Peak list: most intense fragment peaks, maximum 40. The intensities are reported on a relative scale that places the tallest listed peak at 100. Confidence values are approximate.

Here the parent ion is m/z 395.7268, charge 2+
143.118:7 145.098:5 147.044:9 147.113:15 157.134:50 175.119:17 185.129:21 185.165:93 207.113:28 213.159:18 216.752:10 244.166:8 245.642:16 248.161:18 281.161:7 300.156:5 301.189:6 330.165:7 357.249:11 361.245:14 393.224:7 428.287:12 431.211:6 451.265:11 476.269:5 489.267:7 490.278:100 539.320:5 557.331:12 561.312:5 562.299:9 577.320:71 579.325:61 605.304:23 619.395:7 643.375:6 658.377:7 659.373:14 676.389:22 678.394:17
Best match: FNTPALK
Conf.: strong
Modified residues: none | Formula: C37H59N9O10 | Cleavages seen: 3 of 6 | Measured neutral mass: 789.439 Da | Residues the ladder does not order: N2-T3, P4-L6
Ions assigned:
147.113 → y1
428.287 → y4
643.375 → y6

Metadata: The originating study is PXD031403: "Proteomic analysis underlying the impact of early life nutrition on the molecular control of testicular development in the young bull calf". Species: Bos taurus. The digest was prepared with trypsin. Fragmentation by HCD; spectra measured on Q Exactive.